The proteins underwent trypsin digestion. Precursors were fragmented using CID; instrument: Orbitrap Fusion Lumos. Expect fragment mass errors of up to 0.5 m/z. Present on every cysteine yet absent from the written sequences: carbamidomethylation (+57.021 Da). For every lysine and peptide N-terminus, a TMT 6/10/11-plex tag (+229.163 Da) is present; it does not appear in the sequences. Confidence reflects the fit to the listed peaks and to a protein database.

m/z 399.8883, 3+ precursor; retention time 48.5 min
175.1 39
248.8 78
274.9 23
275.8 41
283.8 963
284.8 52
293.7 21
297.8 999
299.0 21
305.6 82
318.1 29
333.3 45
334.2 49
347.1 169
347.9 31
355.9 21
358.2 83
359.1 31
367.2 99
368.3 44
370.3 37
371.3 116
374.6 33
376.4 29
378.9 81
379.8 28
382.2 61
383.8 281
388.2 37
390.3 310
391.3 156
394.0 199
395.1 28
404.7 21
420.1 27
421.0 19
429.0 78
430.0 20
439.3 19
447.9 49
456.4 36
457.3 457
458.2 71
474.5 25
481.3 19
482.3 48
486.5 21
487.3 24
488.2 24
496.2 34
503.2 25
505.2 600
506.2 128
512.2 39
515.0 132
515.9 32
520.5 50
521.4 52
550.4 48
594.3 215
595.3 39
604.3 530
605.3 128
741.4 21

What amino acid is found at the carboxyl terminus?
Arginine, R.

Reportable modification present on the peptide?
Negative.

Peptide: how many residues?
Its length is 8 residues.

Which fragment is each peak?
175.1	y1
390.3	y3
505.2	y4
604.3	y5
741.4	y6
371.3	y6++
358.2	b1
457.3	b2
594.3	b3
297.8	b3++
347.1	b4++
404.7	b5++
439.3	b2-H2O
394.0	precursor-H2O+++
458.2	b2 iso1
506.2	y4 iso1
595.3	b3 iso1
605.3	y5 iso1

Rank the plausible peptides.
* QVHVDSQR, confident

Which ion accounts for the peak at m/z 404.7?
Assignment for m/z 404.7: b5++, i.e. the first 5 residues (QVHVD), charge 2+.

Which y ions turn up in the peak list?
y1, y3, y4, y5 and y6.

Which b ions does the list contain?
b1, b2, b3, b4 and b5.